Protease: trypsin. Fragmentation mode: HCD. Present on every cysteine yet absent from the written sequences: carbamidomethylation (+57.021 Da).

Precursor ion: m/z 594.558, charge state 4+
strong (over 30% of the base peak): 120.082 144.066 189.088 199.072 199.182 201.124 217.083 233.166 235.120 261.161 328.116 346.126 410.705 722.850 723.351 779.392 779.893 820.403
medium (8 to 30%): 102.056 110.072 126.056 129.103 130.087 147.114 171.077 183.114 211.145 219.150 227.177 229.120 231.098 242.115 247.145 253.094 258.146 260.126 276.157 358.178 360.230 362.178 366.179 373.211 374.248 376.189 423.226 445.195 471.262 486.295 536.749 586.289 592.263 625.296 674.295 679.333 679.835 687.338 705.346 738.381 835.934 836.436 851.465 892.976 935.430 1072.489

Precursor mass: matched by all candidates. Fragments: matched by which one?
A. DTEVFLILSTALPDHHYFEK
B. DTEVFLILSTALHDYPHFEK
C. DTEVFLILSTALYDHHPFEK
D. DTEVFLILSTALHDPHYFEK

It's D: DTEVFLILSTALHDPHYFEK.

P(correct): 99%
Fragment matches:
102.06  imm(E)
110.07  imm(H)
120.08  imm(F)
129.10  y1-18
130.09  y1-17
147.11  y1
183.11  internal LS-18
189.09  a2
199.07  b2-18
199.18  internal LI-28
201.12  internal LS
217.08  b2
219.15  internal VF-28
227.18  internal LI
229.12  internal EV
231.10  internal TE
233.17  internal FL-28
235.12  internal PH
242.12  internal STA-18
247.15  internal VF
253.09  internal HD
258.15  y2-18
260.13  internal STA
261.16  internal FL
276.16  y2
328.12  b3-18
346.13  b3
358.18  internal EVF-18
360.23  internal VFL
362.18  y5^2
366.18  internal LHD
373.21  internal LSTA
374.25  internal FLI
376.19  internal EVF
410.71  y6^2
423.23  y3
445.20  b4
536.75  y8^2
586.29  y4
592.26  b5
674.30  internal PHYFE
679.33  y11^2
679.84  y11^2 isotope
687.34  b6-18
705.35  b6
722.85  y12^2
723.35  y5
779.39  y13^2
779.89  y13^2 isotope
820.40  y6
835.93  y14^2
836.44  y14^2 isotope
935.43  y7
1072.49  y8